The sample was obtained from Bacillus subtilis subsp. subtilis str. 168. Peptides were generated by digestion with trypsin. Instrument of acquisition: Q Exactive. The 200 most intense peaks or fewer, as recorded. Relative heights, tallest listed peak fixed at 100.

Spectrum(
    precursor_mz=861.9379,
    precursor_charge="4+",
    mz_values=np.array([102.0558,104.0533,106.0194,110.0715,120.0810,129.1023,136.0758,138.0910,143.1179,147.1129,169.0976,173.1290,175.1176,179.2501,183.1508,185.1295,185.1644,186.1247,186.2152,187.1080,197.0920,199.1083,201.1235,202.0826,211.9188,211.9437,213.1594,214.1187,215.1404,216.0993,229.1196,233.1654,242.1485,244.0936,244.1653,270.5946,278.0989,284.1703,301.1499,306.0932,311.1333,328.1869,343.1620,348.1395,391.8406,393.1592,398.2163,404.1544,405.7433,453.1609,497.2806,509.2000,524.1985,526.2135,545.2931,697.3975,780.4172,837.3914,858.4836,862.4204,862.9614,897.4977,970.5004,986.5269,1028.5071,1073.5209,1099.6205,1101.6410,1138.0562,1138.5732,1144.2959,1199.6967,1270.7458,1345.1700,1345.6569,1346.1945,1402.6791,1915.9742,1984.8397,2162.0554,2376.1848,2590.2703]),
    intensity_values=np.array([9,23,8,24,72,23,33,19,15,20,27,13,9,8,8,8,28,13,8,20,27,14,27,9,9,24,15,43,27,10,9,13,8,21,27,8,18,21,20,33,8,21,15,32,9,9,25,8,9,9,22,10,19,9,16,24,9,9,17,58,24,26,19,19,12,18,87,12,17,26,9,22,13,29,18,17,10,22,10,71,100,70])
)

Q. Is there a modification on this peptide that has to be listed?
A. No, none.

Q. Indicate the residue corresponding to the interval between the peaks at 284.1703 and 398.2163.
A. Gap 114.0460: asparagine (N), residue mass 114.0429.

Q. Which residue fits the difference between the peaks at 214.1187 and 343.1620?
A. The gap equals 129.0433 and corresponds to glutamate (E), which has a residue mass of 129.0426.

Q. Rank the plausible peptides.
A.
* VNENSVIVDVTIMDNYRDLELDSLTVVNHK 0.99

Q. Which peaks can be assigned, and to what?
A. y1 (147.1129); y2 (284.1703); y3 (398.2163); y4 (497.2806); y6 (697.3975); y7(2+) (405.7433); y8 (897.4977); y16 (1915.9742); y18 (2162.0554); y19(2+) (1138.0562); y20 (2376.1848); y22 (2590.2703); y23(2+) (1345.1700); b2 (214.1187); b3 (343.1620); b9 (970.5004); y1-H2O (129.1023); b2-NH3 (197.0920); b5-H2O (526.2135); a2 (186.1247); internal NSV (301.1499); internal IVD (328.1869); immonium E (102.0558); immonium M (104.0533); immonium H (110.0715); immonium Y (136.0758)